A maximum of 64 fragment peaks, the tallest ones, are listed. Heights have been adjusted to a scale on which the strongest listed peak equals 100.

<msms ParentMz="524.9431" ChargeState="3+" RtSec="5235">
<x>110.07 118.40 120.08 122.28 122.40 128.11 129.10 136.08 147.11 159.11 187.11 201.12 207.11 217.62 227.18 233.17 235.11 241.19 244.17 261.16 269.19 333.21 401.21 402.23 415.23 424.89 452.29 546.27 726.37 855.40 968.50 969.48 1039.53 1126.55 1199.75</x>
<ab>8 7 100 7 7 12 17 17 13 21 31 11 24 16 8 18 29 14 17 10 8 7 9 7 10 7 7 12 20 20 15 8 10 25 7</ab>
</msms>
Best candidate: VSFLSALEEYTK[Carboxymethyl]K
Est. probability: 0.75
Measured neutral mass: 1571.807 Da
Peak identities:
120.08  imm. F
129.10  y1-H2O
136.08  imm. Y
147.11  y1
159.11  a2
187.11  b2
201.12  internal-LS
207.11  internal-SF-CO
233.17  internal-FL-CO
235.11  internal-SF
261.16  internal-FL
333.21  y2
726.37  y5
855.40  y6
968.50  y7
1039.53  y8
1126.55  y9

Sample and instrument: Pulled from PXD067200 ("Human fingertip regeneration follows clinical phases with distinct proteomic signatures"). Source organism: Homo sapiens. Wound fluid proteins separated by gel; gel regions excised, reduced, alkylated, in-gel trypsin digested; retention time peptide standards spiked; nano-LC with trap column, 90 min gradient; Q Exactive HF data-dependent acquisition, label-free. The sample: material: wound fluid; clinical group: fingertip amputation wound; treatment: silicone finger cap. Proteolytic enzyme: trypsin. What were the spectra measured on? Q Exactive HF.